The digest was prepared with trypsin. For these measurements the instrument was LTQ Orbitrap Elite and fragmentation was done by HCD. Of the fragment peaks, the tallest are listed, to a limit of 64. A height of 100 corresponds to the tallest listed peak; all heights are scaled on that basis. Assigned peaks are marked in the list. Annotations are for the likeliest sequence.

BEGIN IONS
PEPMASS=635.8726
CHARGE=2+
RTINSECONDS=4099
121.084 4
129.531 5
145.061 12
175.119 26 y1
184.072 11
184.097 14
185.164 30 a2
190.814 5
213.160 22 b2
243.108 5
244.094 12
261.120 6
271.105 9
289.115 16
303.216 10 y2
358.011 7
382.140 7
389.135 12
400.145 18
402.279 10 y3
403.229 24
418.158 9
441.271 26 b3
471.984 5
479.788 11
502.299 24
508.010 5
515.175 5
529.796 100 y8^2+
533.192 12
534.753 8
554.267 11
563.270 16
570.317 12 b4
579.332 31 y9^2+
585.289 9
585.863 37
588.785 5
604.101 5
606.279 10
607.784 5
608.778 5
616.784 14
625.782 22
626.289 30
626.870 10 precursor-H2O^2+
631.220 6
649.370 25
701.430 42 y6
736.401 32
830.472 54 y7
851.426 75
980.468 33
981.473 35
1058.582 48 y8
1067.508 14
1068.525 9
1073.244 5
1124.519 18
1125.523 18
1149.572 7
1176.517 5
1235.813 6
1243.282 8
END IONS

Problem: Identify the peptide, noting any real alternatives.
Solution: LVK(succ)EGELVKR (0.99)

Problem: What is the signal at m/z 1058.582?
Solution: mz=1058.582; ion=y8; description=the last 8 residues (KEGELVKR), charge 1+